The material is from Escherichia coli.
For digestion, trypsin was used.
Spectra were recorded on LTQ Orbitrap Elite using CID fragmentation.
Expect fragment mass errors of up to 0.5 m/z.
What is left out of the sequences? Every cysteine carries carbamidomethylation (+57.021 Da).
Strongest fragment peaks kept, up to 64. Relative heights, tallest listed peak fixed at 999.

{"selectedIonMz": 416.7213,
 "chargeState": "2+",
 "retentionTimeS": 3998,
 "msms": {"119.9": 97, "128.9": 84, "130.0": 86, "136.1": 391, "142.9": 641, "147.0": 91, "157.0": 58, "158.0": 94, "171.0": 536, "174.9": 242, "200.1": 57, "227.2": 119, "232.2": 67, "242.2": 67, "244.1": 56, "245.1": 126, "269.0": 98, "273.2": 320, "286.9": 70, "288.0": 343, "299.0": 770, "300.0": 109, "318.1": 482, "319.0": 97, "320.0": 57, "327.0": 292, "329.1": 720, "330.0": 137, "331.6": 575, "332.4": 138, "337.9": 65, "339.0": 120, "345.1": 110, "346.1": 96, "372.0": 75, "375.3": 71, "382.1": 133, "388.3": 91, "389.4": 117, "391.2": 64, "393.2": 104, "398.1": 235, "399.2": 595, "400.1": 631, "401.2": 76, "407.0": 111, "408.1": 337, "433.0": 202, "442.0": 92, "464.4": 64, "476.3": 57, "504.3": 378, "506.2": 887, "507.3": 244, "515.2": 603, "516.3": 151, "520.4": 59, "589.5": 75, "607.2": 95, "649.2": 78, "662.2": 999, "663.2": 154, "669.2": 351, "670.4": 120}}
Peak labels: 119.9 imm. F, 142.9 a2+, 157.0 y1-H2O+, 158.0 y1-NH3+, 171.0 b2+, 174.9 y1+, 232.2 y2+, 318.1 b3+, 329.1 y3+, 331.6 y6++, 388.3 y7++, 400.1 y4+, 401.2 y4+ 13C, 433.0 b4+, 515.2 y5+, 516.3 y5+ 13C, 662.2 y6+, 663.2 y6+ 13C
Assignment: GLFDAPGR
Confidence: 99%
Modifications: none; Chemical formula: C37H57N11O11; Theoretical neutral mass: 831.4239 Da; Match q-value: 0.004; From protein: Thiol:disulfide interchange protein DsbD (dsbD, P58162); Protein positions: 20-27; Neutral mass: 831.428 Da; Specificity: one end was not made by the enzyme; Stretches of unproven order: none